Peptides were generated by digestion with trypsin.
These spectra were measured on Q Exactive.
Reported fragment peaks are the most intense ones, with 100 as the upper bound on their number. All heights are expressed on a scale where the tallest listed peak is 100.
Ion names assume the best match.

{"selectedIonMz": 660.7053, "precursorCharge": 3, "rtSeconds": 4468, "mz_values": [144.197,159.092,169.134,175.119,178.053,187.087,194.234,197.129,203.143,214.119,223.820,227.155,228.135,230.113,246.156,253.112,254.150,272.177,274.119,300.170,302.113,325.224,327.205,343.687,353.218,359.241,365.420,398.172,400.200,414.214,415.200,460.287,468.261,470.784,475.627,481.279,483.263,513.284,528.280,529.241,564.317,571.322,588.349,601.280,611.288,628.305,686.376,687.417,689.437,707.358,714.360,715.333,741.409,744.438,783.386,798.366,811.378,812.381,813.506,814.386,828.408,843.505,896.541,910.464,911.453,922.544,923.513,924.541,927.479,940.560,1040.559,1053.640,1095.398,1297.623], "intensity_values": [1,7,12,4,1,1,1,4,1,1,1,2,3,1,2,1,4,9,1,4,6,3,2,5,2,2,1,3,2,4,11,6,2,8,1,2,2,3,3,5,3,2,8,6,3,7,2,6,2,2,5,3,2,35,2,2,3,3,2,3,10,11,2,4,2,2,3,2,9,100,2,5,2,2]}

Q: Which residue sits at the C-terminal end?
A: Arginine [R].

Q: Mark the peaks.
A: y9+ (940.560) | y7+ (744.438) | internal-PV-CO (169.134) | y8+ (843.505) | b3+ (415.200) | b6+ (828.408) | b7+ (927.479) | a2+ (272.177) | y5+ (588.349) | y9++ (470.784) | imm(W) (159.092) | b4+ (601.280) | internal-DW (302.113) | y6+ (687.417) | y4+ (460.287) | b5+ (714.360) | internal-DWIN (529.241) | y10+ (1053.640) | internal-WIN (414.214) | internal-PVG (254.150) | b2+ (300.170) | internal-PV (197.129) | y1+ (175.119) | internal-WINV (513.284) | internal-IN (228.135) | b6-NH3+ (811.378) | internal-IDWI (528.280) | internal-PVGVQ (481.279) | internal-INV (327.205) | b8+ (1040.559) | y9-H2O+ (922.544) | y5-NH3+ (571.322) | y3+ (359.241) | internal-PVGV (353.218) | y2+ (246.156) | internal-DW-CO (274.119) | internal-QT (230.113) | internal-NV (214.119)

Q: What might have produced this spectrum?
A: WIDWINVLPVGVQTIAR
Confidence: 99%

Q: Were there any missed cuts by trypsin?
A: Missed cleavages: none.

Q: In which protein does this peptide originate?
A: Ketoreductase domain-containing protein (FUG_LOCUS289683, A0A2H3FUH8, Gibberella zeae), residues 316 to 332.